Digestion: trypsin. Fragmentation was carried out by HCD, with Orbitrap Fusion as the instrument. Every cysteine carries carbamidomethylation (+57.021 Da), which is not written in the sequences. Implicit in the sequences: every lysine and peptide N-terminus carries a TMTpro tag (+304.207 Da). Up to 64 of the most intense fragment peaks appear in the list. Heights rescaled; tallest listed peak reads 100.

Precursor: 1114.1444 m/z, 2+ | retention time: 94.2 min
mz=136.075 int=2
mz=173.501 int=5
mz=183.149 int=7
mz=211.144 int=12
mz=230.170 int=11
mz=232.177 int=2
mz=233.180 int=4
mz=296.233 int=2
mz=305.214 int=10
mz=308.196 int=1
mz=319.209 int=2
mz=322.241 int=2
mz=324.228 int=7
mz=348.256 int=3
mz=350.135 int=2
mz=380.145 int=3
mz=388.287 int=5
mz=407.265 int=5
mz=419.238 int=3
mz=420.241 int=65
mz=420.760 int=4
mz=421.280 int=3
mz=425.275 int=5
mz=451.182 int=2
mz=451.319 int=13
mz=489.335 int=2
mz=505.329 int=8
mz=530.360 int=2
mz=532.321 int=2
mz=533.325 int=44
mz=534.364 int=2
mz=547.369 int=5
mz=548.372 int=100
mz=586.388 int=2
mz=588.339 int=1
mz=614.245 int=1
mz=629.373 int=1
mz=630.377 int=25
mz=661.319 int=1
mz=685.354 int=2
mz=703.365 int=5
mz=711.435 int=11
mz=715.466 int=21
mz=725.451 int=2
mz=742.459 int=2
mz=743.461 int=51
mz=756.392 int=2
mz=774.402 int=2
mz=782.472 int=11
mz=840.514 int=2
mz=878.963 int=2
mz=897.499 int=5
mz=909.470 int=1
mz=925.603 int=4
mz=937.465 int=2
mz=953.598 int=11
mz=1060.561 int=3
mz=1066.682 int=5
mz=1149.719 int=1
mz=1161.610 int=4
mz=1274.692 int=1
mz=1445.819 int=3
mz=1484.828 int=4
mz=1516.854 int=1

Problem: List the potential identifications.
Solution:
1. DLPIPLITYDAYPK - confident, 99%

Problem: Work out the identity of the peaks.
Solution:
451.319 → y1 +K
548.372 → y2 +P
711.435 → y3 +Y
782.472 → y4 +A
897.499 → y5 +D
1060.561 → y6 +Y
1161.610 → y7 +T
1274.692 → y8 +I
1484.828 → y10 +PL
420.241 → b1 +D
533.325 → b2 +L
630.377 → b3 +P
743.461 → b4 +I
840.514 → b5 +P
953.598 → b6 +L
1066.682 → b7 +I
1445.819 → b10 +TYD
1516.854 → b11 +A
530.360 → y2-H2O
725.451 → b4-H2O
1149.719 → b8-H2O
505.329 → a2
715.466 → a4
925.603 → a6
183.149 → int(LP-CO)
211.144 → int(LP)
308.196 → int(PIP)
324.228 → int(LPI)
350.135 → int(YDA)
380.145 → int(TYD)
421.280 → int(LPIP)
425.275 → int(PLIT)
451.182 → int(TYDA)
534.364 → int(PIPLI)
588.339 → int(PLITY)
703.365 → int(PLITYD)
136.075 → imm Y
305.214 → intact tag

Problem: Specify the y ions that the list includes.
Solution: y1, y2, y3, y4, y5, y6, y7, y8 and y10.

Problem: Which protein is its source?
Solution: N-chimaerin (Chn1, P30337), residues 224 to 237 (not unique: other genes encoding it, 3).

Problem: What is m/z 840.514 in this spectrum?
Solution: m/z 840.514 is assigned as b5, that is, the first 5 residues (DLPIP), charge 1+.

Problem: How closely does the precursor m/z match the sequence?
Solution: Calc. m/z 1114.1471, error -2.4 ppm.